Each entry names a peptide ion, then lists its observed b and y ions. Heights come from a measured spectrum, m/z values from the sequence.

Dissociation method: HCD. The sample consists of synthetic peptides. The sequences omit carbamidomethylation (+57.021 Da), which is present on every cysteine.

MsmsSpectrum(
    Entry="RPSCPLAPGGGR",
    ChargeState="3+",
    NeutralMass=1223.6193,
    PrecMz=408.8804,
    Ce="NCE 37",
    peakList=[(175.119, 13, "y1+"), (222.122, 29, "y5++"), (232.140, 1, "y2+"), (251.116, 3, "b4++"), (254.161, 11, "b2+"), (289.162, 6, "y3+"), (299.642, 1, "b5++"), (341.193, 5, "b3+"), (346.183, 47, "y4+"), (443.236, 83, "y5+"), (497.250, 3, "b10++"), (501.224, 100, "b4+"), (514.273, 17, "y6+"), (598.277, 4, "b5+"), (627.357, 2, "y7+"), (711.361, 15, "b6+"), (724.410, 1, "y8+"), (782.398, 4, "b7+")]
)

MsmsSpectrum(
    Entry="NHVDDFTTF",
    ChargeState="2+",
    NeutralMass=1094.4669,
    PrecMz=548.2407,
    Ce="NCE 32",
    peakList=[(166.086, 100, "y1+"), (252.109, 35, "b2+"), (267.134, 35, "y2+"), (351.178, 25, "b3+"), (466.204, 8, "b4+"), (581.231, 39, "b5+"), (728.300, 30, "b6+"), (829.348, 8, "b7+")]
)

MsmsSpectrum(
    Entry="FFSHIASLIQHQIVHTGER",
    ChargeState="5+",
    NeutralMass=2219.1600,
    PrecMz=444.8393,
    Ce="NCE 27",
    peakList=[(175.119, 23, "y1+"), (295.144, 9, "b2+"), (300.148, 25, "y5++"), (359.525, 24, "y9+++"), (361.183, 33, "y3+"), (402.211, 4, "y10+++"), (406.225, 17, "y7++"), (439.906, 22, "y11+++"), (462.231, 96, "y4+"), (470.254, 19, "y8++"), (477.600, 23, "y12+++"), (506.611, 49, "y13+++"), (530.290, 94, "y14+++"), (538.783, 100, "y9++"), (567.985, 47, "y15+++"), (599.290, 56, "y5+"), (602.813, 29, "y10++"), (613.671, 18, "y16+++"), (642.682, 8, "y17+++"), (659.355, 56, "y11++"), (698.358, 39, "y6+"), (705.370, 7, "b12++"), (715.897, 8, "y12++"), (759.413, 23, "y13++"), (794.931, 19, "y14++"), (811.442, 30, "y7+"), (811.446, 30, "b14++"), (903.472, 6, "b8+"), (939.501, 24, "y8+")]
)